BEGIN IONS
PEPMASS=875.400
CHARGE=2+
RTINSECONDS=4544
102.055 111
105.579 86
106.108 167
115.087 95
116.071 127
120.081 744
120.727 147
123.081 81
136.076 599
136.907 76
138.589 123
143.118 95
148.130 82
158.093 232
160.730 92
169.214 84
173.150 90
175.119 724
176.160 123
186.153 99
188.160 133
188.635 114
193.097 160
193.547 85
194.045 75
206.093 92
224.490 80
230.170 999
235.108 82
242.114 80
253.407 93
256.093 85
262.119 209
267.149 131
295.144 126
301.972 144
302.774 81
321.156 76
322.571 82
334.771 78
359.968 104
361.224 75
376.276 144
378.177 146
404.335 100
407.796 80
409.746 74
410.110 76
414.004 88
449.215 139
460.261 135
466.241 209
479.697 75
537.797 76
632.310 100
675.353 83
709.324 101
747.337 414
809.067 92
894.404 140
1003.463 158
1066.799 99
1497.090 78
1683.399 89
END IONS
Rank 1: [TMT6plex]-TEGDDFFNEAGYR (prob. 99%)
Mods: a TMT 6/10/11-plex tag on the N-terminus; Intensity explained: 51%; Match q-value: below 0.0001; Measured neutral mass: 1748.785 Da
Ions assigned:
102.055  immonium E
120.081  immonium F
136.076  immonium Y
158.093  y1-NH3
175.119  y1
230.170  intact tag
321.156  y2-NH3
378.177  y3-NH3
449.215  y4-NH3
460.261  b2
466.241  y4
632.310  b4
709.324  y6
747.337  b5
894.404  b6
1003.463  y8

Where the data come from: The sample comes from Drosophila melanogaster. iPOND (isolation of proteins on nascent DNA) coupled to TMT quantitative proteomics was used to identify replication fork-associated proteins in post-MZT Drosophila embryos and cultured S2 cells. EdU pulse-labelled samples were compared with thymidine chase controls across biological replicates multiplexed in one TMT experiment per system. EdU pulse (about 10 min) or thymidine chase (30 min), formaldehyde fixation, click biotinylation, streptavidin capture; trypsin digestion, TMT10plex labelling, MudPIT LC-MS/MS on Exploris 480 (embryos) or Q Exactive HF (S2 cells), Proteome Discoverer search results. Sample conditions: material: whole embryos; time: 3-5 h after egg laying (post-MZT); extract: iPOND streptavidin pull-down of EdU-labelled nascent chromatin; multiplexed conditions: EdU pulse and thymidine chase replicates. enzyme=trypsin. Which fragmentation method? HCD.